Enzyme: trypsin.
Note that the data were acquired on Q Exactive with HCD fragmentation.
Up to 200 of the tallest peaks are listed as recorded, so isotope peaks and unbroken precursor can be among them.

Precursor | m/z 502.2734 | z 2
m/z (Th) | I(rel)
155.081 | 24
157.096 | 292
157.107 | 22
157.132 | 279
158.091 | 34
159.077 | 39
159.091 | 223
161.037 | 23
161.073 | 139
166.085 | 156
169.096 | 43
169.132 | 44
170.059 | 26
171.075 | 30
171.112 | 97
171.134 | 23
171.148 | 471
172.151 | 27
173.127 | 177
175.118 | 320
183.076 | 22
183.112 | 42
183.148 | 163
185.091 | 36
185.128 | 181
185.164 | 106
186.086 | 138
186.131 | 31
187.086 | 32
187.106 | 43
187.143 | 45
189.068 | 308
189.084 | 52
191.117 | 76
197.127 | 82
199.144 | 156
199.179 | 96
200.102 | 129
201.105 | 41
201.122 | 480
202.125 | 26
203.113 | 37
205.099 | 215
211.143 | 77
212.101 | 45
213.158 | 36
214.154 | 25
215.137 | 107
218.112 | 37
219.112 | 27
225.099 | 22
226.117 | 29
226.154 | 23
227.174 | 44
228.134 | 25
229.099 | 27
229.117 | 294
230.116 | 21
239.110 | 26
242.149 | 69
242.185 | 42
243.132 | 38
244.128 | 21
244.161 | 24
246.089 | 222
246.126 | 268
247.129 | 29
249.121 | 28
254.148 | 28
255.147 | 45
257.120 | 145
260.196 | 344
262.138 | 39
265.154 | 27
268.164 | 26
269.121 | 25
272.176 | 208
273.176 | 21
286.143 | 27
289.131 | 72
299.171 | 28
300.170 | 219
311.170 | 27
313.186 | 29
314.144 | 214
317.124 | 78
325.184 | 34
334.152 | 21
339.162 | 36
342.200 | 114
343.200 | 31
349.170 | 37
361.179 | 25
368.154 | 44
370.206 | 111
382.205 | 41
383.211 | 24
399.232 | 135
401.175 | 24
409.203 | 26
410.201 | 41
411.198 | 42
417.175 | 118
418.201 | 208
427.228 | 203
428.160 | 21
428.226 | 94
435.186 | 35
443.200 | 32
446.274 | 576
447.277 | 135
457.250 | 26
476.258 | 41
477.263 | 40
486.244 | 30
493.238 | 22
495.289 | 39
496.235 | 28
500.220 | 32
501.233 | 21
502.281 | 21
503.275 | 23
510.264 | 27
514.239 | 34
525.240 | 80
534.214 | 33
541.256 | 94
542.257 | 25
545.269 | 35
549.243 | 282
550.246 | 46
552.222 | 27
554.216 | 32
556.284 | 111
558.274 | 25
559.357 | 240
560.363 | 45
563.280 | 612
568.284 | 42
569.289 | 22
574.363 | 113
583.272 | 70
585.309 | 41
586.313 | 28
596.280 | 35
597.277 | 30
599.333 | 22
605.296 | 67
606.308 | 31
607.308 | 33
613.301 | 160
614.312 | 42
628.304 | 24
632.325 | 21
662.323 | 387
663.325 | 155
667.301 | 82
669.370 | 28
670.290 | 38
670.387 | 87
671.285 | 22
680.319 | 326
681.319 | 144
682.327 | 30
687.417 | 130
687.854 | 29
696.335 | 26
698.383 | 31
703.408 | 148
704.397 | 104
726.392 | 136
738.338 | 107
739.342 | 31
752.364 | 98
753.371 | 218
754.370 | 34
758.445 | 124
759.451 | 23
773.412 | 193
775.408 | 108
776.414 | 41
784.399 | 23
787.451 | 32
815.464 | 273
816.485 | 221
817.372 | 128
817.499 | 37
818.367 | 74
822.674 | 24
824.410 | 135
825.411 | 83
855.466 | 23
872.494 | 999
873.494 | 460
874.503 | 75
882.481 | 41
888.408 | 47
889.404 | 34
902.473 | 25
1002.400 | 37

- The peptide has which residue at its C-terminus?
  Lysine [K].

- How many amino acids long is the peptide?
  9 residues in total.

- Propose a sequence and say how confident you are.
  MGGAQIWLK (0.99)

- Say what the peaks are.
  imm(W) 159.091, a2 161.073, internal GGA 186.086, b2 189.068, y2-H2O 242.185, b3 246.089, y2 260.196, a4 289.131, internal AQI 313.186, internal GGAQ 314.144, b4 317.124, internal GAQI 370.206, b5-NH3 428.160, internal QIW 428.226, y3 446.274, y3 M+1 447.277, y4 559.357, y4 M+1 560.363, y5-NH3 670.387, y5 687.417, y6 758.445, y6 M+1 759.451, y7 815.464, y8-NH3 855.466, y8 872.494, y8 M+1 873.494, y8 M+2 874.503

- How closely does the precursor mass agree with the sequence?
  Expected m/z 502.2733; deviation +0.2 ppm.

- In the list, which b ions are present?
  b2, b3 and b4.

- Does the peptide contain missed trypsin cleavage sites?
  The peptide contains none.

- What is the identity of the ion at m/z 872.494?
  That's y8 at m/z 872.494, in other words the last 8 residues (GGAQIWLK), charge 1+.